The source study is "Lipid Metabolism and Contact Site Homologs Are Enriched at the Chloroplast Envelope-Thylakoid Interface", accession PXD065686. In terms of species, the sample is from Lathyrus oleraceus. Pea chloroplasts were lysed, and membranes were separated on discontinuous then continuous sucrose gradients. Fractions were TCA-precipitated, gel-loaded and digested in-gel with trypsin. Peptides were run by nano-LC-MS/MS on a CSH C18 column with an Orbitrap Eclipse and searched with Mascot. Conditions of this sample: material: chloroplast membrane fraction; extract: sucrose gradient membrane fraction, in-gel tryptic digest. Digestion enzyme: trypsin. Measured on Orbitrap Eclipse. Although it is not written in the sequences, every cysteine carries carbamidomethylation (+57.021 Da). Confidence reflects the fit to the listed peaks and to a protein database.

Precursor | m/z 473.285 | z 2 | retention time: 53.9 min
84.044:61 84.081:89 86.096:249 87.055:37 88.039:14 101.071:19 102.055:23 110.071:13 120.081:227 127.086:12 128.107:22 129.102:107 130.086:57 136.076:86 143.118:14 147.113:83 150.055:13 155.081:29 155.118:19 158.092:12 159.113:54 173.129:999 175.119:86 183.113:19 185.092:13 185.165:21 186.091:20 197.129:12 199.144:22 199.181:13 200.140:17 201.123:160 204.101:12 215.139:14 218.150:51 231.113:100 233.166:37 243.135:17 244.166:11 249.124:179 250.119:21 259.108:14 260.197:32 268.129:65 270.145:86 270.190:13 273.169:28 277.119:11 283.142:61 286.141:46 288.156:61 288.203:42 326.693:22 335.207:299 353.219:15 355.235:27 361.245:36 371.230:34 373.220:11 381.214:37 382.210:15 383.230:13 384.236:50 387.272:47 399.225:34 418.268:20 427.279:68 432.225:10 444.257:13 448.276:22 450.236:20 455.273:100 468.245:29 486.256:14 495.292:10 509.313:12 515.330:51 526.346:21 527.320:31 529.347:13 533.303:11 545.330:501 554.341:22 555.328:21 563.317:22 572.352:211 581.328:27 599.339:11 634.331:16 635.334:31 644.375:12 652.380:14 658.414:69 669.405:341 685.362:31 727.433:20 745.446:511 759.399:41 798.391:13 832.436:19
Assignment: SLSLPSTIK
How sure: secure, 99%
PTMs: none
Formula: C42H76N10O14
Theoretical neutral mass: 944.5542 Da
Matched intensity: 51%
Cleavages seen: 7 of 8
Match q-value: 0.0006
Protein match: Uncharacterized protein (KIW84_052904, A0A9D4WRB0)
Assigned peaks:
* 84.081 = imm K-NH3
* 86.096 = imm L/I
* 129.102 = y1-H2O+
* 130.086 = y1-NH3+
* 147.113 = y1+
* 173.129 = a2+
* 183.113 = b2-H2O+
* 185.092 = PS internal
* 197.129 = TI-H2O internal
* 201.123 = b2+
* 215.139 = TI internal
* 260.197 = y2+
* 268.129 = PST-H2O internal
* 270.145 = b3-H2O+
* 273.169 = y5++
* 286.141 = PST internal
* 288.156 = b3+
* 361.245 = y3+
* 383.230 = b4-H2O+
* 399.225 = LPST internal
* 448.276 = y4+
* 527.320 = y5-H2O+
* 545.330 = y5+
* 658.414 = y6+
* 727.433 = y7-H2O+
* 745.446 = y7+